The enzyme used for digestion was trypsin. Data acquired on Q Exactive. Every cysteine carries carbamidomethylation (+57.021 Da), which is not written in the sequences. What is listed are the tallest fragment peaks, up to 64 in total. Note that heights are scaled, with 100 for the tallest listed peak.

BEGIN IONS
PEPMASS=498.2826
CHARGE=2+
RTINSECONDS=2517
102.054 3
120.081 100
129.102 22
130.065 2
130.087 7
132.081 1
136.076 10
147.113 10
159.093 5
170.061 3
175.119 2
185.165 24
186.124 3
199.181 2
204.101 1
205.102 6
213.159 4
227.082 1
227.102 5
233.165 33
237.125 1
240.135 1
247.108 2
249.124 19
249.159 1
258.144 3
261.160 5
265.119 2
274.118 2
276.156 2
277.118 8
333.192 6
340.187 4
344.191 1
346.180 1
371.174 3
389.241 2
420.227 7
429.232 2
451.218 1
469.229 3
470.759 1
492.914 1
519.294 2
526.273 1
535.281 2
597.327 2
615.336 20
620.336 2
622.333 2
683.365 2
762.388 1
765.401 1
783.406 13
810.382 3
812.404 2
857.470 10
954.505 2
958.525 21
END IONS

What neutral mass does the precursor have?
994.551 Da, where the mass equals 2 times (m/z − 1.00728).

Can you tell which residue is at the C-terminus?
The residue is lysine (K).

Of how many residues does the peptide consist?
Residues: 8.

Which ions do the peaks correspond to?
ion	m/z
y1 +K	147.113
y2 +W	333.192
y3 +S	420.227
y4 +V	519.294
y5 +T	620.336
y6 +Y	783.406
b2 +VI	213.159
y1-H2O	129.102
y1-NH3	130.087
y6-H2O	765.401
a2	185.165
YTVS internal	451.218
Y immonium	136.076
W immonium	159.093

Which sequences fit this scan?
VIYTVSWK
Confidence: 0.99
Next best: n/a

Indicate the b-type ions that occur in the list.
b2.

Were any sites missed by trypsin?
None.

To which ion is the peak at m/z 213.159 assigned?
m/z 213.159, ion b2, the first 2 residues (VI), charge 1+.

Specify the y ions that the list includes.
y1, y2, y3, y4, y5 and y6.